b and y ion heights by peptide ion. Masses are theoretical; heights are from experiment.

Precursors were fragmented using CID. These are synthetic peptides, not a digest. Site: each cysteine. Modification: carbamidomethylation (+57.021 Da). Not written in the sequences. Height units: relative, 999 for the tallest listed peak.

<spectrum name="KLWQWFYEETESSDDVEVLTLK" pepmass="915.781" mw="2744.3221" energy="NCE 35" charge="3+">
<mz_array>260.197 287.202 361.245 401.258 428.266 445.240 474.329 516.285 556.324 573.397 591.293 603.317 655.814 702.440 706.338 718.362 742.404 770.859 782.883 801.508 814.375 847.404 889.472 972.918 1002.470 1022.452 1031.562 1052.535 1086.974 1095.510 1118.594 1136.508 1159.539 1181.578 1193.050 1205.626 1243.573 1252.579 1300.116 1309.121 1310.620 1334.669 1411.668 1435.716 1540.711 1564.759 1627.743 1693.801</mz_array>
<intensity_array>15 13 180 36 105 68 142 30 72 127 129 98 127 218 220 107 158 250 406 382 571 130 373 89 408 301 289 74 164 105 302 425 802 140 999 326 237 248 176 88 173 86 59 61 42 5 20 3</intensity_array>
<annotation>"y2+" "y5++" "y3+" "y7++" "b3+" "b6++" "y4+" "y9++" "b4+" "y5+" "b8++" "y11++" "b9++" "y6+" "b10++" "y13++" "b5+" "b11++" "y14++" "y7+" "b12++" "y15++" "b6+" "b15++" "y17++" "b16++" "y9+" "b7+" "b17++" "y18++" "y10+" "b18++" "y19++" "b8+" "b19++" "y11+" "b20++" "y20++" "b21++" "y21++" "b9+" "y12+" "b10+" "y13+" "b11+" "y14+" "b12+" "y15+"</annotation>
</spectrum>

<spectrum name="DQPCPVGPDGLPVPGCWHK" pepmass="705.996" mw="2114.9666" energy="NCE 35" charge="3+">
<mz_array>244.093 284.172 341.146 344.155 392.682 442.216 470.251 490.742 501.176 547.284 575.795 598.229 630.282 633.308 681.835 697.297 754.319 784.356 808.406 851.372 883.424 888.421 936.948 966.399 980.477 985.438 1023.420 1093.561 1136.504 1150.583 1233.557 1265.609 1332.625 1486.699</mz_array>
<intensity_array>75 17 36 16 51 26 18 47 32 44 75 54 87 67 78 240 41 89 205 40 33 215 999 39 44 117 67 9 18 42 2 19 5 1</intensity_array>
<annotation>"b2+" "y2+" "b3+" "y5++" "y6++" "y7++" "y3+" "y8++" "b4+" "y9++" "y10++" "b5+" "y4+" "y11++" "y12++" "b6+" "b7+" "y6+" "y15++" "b8+" "y7+" "y16++" "y17++" "b9+" "y8+" "b18++" "b10+" "y9+" "b11+" "y10+" "b12+" "y11+" "b13+" "b15+"</annotation>
</spectrum>

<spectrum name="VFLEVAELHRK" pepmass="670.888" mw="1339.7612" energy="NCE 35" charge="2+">
<mz_array>247.144 303.214 360.228 377.222 426.756 440.273 489.271 491.277 519.785 547.819 553.357 588.339 597.835 621.354 659.376 682.399 753.437 788.419 852.505 901.503 981.548 1038.562 1094.632 1194.663 1241.700</mz_array>
<intensity_array>258 188 145 19 139 391 357 140 11 855 486 119 590 242 117 391 999 130 663 80 408 196 249 96 9</intensity_array>
<annotation>"b2+" "y2+" "b3+" "y6++" "y7++" "y3+" "b4+" "y8++" "b9++" "y9++" "y4+" "b5+" "b10++" "y10++" "b6+" "y5+" "y6+" "b7+" "y7+" "b8+" "y8+" "b9+" "y9+" "b10+" "y10+"</annotation>
</spectrum>

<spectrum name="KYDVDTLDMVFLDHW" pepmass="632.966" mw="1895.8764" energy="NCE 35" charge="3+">
<mz_array>204.100 205.097 229.095 285.637 292.166 311.148 342.156 359.171 361.671 407.193 408.706 418.213 457.183 474.226 475.727 506.261 531.739 541.247 570.267 588.281 590.781 621.288 638.805 664.316 696.319 717.336 720.858 722.336 778.371 803.366 816.404 835.420 846.901 884.898 947.444 950.447 1062.471 1081.487 1175.555 1180.555 1327.624 1555.735</mz_array>
<intensity_array>1 45 2 1 2 1 40 109 4 4 54 9 228 40 39 36 32 132 250 8 552 28 1 220 3 676 272 110 115 9 94 33 999 24 18 88 26 154 1 65 6 1</intensity_array>
<annotation>"b3++" "y1+" "y3++" "y4++" "b2+" "b5++" "y2+" "y5++" "b6++" "b3+" "y6++" "b7++" "y3+" "y7++" "b8++" "b4+" "y8++" "b9++" "y4+" "y9++" "b10++" "b5+" "y10++" "b11++" "y11++" "y5+" "b12++" "b6+" "b13++" "y13++" "y6+" "b7+" "b14++" "y14++" "y7+" "b8+" "y8+" "b9+" "y9+" "b10+" "b11+" "b13+"</annotation>
</spectrum>